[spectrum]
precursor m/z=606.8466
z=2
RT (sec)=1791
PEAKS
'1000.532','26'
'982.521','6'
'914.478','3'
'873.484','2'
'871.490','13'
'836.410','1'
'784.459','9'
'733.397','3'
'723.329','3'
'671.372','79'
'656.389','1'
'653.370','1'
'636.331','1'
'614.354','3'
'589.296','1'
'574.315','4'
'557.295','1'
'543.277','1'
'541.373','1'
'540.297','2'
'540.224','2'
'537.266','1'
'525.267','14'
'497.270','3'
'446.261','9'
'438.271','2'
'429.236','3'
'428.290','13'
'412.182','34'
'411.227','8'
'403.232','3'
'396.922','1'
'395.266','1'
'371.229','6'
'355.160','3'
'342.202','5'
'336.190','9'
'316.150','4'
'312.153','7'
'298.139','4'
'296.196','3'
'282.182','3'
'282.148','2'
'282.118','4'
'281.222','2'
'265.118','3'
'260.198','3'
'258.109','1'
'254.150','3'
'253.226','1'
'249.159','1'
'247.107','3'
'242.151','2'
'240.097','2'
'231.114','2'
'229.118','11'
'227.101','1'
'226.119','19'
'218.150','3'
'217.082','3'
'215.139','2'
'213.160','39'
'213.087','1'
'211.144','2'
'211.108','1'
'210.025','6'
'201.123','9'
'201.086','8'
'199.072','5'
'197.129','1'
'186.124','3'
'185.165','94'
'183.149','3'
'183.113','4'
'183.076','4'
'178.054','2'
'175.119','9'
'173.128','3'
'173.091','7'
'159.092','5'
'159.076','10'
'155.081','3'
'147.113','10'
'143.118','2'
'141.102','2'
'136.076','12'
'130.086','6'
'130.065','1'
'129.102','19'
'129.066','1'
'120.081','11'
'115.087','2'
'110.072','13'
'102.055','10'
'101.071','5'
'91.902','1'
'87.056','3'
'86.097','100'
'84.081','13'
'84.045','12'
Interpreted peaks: y1 = 147.11, y2 = 260.20, y3 = 446.26, y4 = 574.32, y5 = 671.37, y5^2 = 336.19, y6 = 784.46, y7 = 871.49, y8 = 1000.53, b2 = 213.16, b3 = 342.20, b4 = 429.24, y1-H2O = 129.10, y1-NH3 = 130.09, y4-NH3 = 557.30, y8-H2O = 982.52, b4-H2O = 411.23, a2 = 185.17, internal SL-CO = 173.13, internal SL-H2O = 183.11, internal LP-CO = 183.15, internal ES-H2O = 199.07, internal SL = 201.12, internal VE-H2O = 211.11, internal LP = 211.14, internal ES = 217.08, internal PQ = 226.12, internal VE = 229.12, internal VES-H2O = 298.14, internal VES = 316.15, internal PQE[+57.0215] = 412.18, internal LPQE[+57.0215] = 525.27, imm(E-H2O) = 84.05, imm(K-NH3) = 84.08, imm(L/I) = 86.10, imm(Q) = 101.07, imm(E) = 102.06
Interpretation: LVESLPQE[+57.0215]IK
Confidence: very likely
Matched intensity: 74%
Protein's organism: Homo sapiens
Order not shown by the fragments: L1-V2

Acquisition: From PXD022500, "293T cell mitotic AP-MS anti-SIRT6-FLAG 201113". The sample originates from Homo sapiens. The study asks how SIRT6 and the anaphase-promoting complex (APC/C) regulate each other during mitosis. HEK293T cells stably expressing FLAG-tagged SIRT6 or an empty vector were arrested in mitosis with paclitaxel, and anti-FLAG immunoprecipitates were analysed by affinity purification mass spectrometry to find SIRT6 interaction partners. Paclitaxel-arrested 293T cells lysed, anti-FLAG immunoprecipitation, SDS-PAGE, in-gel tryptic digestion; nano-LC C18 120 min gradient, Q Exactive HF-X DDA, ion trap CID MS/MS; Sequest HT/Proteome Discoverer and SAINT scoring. Sample details: strain: HEK293T; material: cells; treatment: paclitaxel (mitotic arrest); time: mitosis; medium: DMEM with 10% fetal bovine serum; extract: anti-FLAG immunoprecipitation, in-gel digest. Enzymatic digestion was performed using trypsin. Fragmentation was carried out by HCD.